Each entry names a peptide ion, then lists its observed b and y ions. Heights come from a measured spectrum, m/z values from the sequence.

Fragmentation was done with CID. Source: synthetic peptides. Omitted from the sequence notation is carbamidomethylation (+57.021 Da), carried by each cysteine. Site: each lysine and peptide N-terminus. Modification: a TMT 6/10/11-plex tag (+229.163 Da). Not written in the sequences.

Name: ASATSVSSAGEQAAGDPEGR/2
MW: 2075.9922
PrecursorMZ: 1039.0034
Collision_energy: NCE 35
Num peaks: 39
301.207 2 b1
388.239 4 b2
458.236 93 y4
459.276 15 b3
560.324 7 b4
573.263 4 y5
630.284 5 y6
647.356 10 b5
666.295 1 y14²⁺
701.321 4 y7
746.425 7 b6
759.345 2 y16²⁺
772.358 4 y8
809.869 4 y17²⁺
833.457 4 b7
845.387 2 y18²⁺
888.903 4 y19²⁺
900.417 14 y9
920.489 7 b8
991.526 11 b9
1029.460 26 y10
1048.547 2 b10
1086.481 5 y11
1157.518 3 y12
1177.590 11 b11
1244.550 4 y13
1305.648 9 b12
1331.582 11 y14
1376.686 5 b13
1430.651 4 y15
1447.723 7 b14
1504.744 4 b15
1517.683 6 y16
1618.730 13 y17
1619.771 100 b16
1689.767 3 y18
1776.799 7 y19
1845.866 4 b18
1902.888 3 b19

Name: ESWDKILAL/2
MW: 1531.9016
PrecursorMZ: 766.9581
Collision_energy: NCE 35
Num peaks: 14
359.213 5 b1
446.245 3 b2
552.808 12 b5²⁺
587.855 2 y8²⁺
609.350 54 b6²⁺
632.324 3 b3
665.892 100 b7²⁺
701.411 96 b8²⁺
747.351 38 b4
786.565 28 y5
901.592 3 y6
1087.671 3 y7
1174.703 8 y8
1217.693 2 b6

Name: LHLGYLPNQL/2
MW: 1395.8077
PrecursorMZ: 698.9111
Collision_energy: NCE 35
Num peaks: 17
260.160 2 y2
343.254 1 b1
374.203 1 y3
407.245 3 b5²⁺
463.787 3 b6²⁺
471.256 40 y4
480.313 4 b2
569.335 5 b8²⁺
584.340 12 y5
593.397 5 b3
633.364 31 b9²⁺
650.419 3 b4
804.425 1 y7
813.482 23 b5
917.509 2 y8
926.566 100 b6
1137.662 4 b8

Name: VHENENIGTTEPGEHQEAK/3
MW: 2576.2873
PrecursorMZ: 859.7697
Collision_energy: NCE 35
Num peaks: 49
329.239 4 b1
355.195 2 b4²⁺
376.276 9 y1
419.716 3 b5²⁺
421.240 13 y5²⁺
447.313 17 y2
466.298 6 b2
476.738 20 b6²⁺
514.272 2 y7²⁺
533.280 12 b7²⁺
561.791 10 b8²⁺
562.799 100 y8²⁺
576.355 19 y3
595.340 10 b3
612.315 3 b9²⁺
627.320 2 y9²⁺
677.844 7 y10²⁺
704.414 28 y4
709.383 6 b4
727.360 6 b11²⁺
728.367 4 y11²⁺
756.878 14 y12²⁺
775.886 1 b12²⁺
804.397 2 b13²⁺
813.420 6 y13²⁺
838.426 7 b5
841.473 22 y5
868.918 1 b14²⁺
870.442 1 y14²⁺
934.963 1 y15²⁺
937.448 14 b15²⁺
952.469 10 b6
970.516 4 y6
991.984 5 y16²⁺
1001.477 11 b16²⁺
1027.537 6 y7
1056.506 5 y17²⁺
1065.553 22 b7
1101.517 4 b18²⁺
1122.574 4 b8
1124.590 54 y8
1223.622 3 b9
1253.632 3 y9
1324.669 1 b10
1354.680 2 y10
1453.712 28 b11
1455.728 4 y11
1512.749 2 y12
1736.829 4 b14

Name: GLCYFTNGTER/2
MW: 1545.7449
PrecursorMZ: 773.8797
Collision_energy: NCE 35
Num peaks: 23
287.192 30 b1
288.640 4 y5²⁺
304.162 3 y2
339.164 4 y6²⁺
400.276 57 b2
405.209 5 y3
462.231 14 y4
560.306 56 b3
574.245 2 y9²⁺
576.274 23 y5
630.788 56 y10²⁺
677.321 38 y6
723.370 77 b4
824.390 43 y7
870.438 100 b5
971.486 62 b6
987.453 51 y8
1085.529 50 b7
1142.550 19 b8
1147.484 76 y9
1243.598 20 b9
1260.568 17 y10
1372.641 75 b10

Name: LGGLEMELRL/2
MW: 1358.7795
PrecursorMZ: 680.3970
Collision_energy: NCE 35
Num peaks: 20
288.203 22 y2
343.254 12 b1
400.276 5 b2
401.287 66 y3
452.252 1 y7²⁺
457.297 6 b3
480.763 2 y8²⁺
509.273 3 y9²⁺
530.330 6 y4
570.381 14 b4
614.850 68 b9²⁺
661.370 29 y5
699.424 45 b5
790.413 5 y6
830.464 21 b6
903.497 3 y7
959.507 100 b7
960.518 44 y8
1017.540 34 y9
1072.591 12 b8

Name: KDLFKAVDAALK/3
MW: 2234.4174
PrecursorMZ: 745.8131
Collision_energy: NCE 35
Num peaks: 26
351.731 5 b2²⁺
376.276 27 y1
481.807 1 b4²⁺
489.360 10 y2
560.397 17 y3
587.428 5 b1
631.434 71 y4
637.416 5 y8²⁺
660.436 20 b5²⁺
695.955 17 b6²⁺
702.455 33 b2
710.950 4 y9²⁺
745.489 1 b7²⁺
746.461 2 y5
767.492 22 y10²⁺
803.003 100 b8²⁺
815.539 9 b3
825.006 5 y11²⁺
838.521 18 b9²⁺
845.529 8 y6
874.040 24 b10²⁺
916.567 20 y7
930.582 29 b11²⁺
962.608 6 b4
1533.977 1 y10
1604.998 1 b8

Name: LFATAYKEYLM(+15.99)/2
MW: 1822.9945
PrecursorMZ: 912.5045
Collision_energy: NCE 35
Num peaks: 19
343.254 12 b1
490.323 14 b2
561.360 13 b3
627.387 20 b7²⁺
662.407 12 b4
691.908 29 b8²⁺
733.445 13 b5
773.440 100 b9²⁺
829.982 62 b10²⁺
896.508 5 b6
928.501 4 y5
1091.564 7 y6
1162.602 5 y7
1253.766 3 b7
1263.649 6 y8
1334.686 4 y9
1382.808 2 b8
1481.755 5 y10
1545.872 1 b9

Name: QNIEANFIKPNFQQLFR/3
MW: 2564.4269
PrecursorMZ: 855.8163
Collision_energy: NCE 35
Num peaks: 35
322.187 2 y2
358.229 11 b1
435.271 2 y3
472.272 14 b2
476.754 1 y7²⁺
563.330 4 y4
585.356 15 b3
691.389 7 y5
714.398 28 b4
758.948 100 b9²⁺
760.451 15 y10²⁺
785.435 20 b5
833.985 58 y11²⁺
838.457 20 y6
864.496 6 b11²⁺
891.007 7 y12²⁺
899.478 21 b6
926.525 32 y13²⁺
938.030 8 b12²⁺
952.500 5 y7
991.047 8 y14²⁺
1002.059 14 b13²⁺
1046.547 17 b7
1047.589 22 y15²⁺
1049.553 98 y8
1066.089 6 b14²⁺
1104.610 32 y16²⁺
1122.631 15 b15²⁺
1159.631 23 b8
1196.165 22 b16²⁺
1406.811 14 y9
1516.889 4 b9
1519.895 4 y10
1666.963 1 y11
1781.006 1 y12

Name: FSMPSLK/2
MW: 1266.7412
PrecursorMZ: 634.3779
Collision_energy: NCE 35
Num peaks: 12
376.276 17 y1
377.239 19 b1
446.262 4 y6²⁺
464.271 32 b2
489.360 7 y2
576.392 7 y3
595.311 45 b3
673.445 100 y4
779.396 6 b5
804.485 17 y5
891.517 38 y6
892.480 11 b6

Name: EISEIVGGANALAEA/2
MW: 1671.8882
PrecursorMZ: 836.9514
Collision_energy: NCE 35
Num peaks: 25
290.135 2 y3
359.213 7 b1
403.219 5 y4
472.297 11 b2
474.256 14 y5
559.329 9 b3
588.299 23 y6
659.336 14 y7
688.371 18 b4
716.357 11 y8
773.379 57 y9
801.456 100 b5
872.447 25 y10
900.524 89 b6
957.545 20 b7
985.531 14 y11
1014.567 11 b8
1085.604 73 b9
1114.574 5 y12
1199.647 9 b10
1201.606 18 y13
1270.684 20 b11
1314.690 2 y14
1383.768 11 b12
1454.805 5 b13

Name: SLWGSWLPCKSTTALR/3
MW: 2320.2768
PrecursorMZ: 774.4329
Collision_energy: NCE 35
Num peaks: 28
317.202 11 b1
359.240 3 y3
430.286 15 b2
460.288 4 y4
503.316 4 y7²⁺
561.336 6 y5
616.366 19 b3
631.858 100 y9²⁺
648.367 11 y6
673.387 17 b4
688.400 22 y10²⁺
760.419 60 b5
824.956 7 y12²⁺
837.466 7 b10²⁺
853.466 36 y13²⁺
880.982 7 b11²⁺
931.505 12 b12²⁺
946.498 85 b6
982.029 8 b13²⁺
1003.048 26 y15²⁺
1005.625 10 y7
1017.548 24 b14²⁺
1059.583 38 b7
1074.090 25 b15²⁺
1156.635 1 b8
1165.656 4 y8
1262.709 44 y9
1375.793 3 y10